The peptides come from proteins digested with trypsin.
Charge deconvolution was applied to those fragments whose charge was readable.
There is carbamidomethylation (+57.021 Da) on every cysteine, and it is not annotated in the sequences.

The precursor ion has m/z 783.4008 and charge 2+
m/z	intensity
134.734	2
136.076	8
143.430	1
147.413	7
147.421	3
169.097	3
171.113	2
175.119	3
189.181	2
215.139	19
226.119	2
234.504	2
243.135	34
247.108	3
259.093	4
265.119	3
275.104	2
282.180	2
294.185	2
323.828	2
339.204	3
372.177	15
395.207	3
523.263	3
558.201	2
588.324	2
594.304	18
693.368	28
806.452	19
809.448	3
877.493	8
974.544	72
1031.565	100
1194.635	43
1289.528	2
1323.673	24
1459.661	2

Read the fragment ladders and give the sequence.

At charge 2+, a precursor m/z of 783.4008 gives a neutral mass of 1564.787 Da.

Beginning at water plus a proton (19.018), read the y ions from the C-terminus:
y1 175.119: +156.101 = R
y3 395.207: +220.088 = a mass that would fit G + Y
y4 523.263: +128.056 = Q
y5 594.304: +71.041 = A
y6 693.368: +99.064 = V
y7 806.452: +113.084 = L/I
y8 877.493: +71.041 = A
y9 974.544: +97.051 = P
y10 1031.565: +57.021 = G
y11 1194.635: +163.070 = Y
y12 1323.673: +129.038 = E
MH+ exceeds the last y ion by 242.12, corresponding to a mass that would fit E + L/I, or K + N, or N + Q

For the b series, read from the N-terminus and start from a proton (1.007):
b2 243.135: +242.128 = a mass that would fit E + L/I, or K + N
b3 372.177: +129.042 = E

From these steps alone: <gap 242.128>EYGPALVAQ<gap 220.088>R. I and L are not distinguished.

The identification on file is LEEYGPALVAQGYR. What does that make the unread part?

The gap of 242.128 is LE, calculated 242.127.
The gap of 220.088 is GY, calculated 220.085.
Peptide mass: 1564.789 Da (calculated).

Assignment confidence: 99%
Annotated peaks: {"y10": 1031.565, "y9": 974.544, "y11": 1194.635, "b2": 243.135, "y6": 693.368, "y12": 1323.673, "y7": 806.452, "a2": 215.139, "y5": 594.304, "b3": 372.177, "y8": 877.493, "imm(Y)": 136.076, "internal-EE": 259.093, "internal-GPAL": 339.204, "internal-PA": 169.097, "y4": 523.263, "y3": 395.207, "y1": 175.119, "internal-PAL": 282.180, "internal-GPA": 226.119, "internal-VA": 171.113}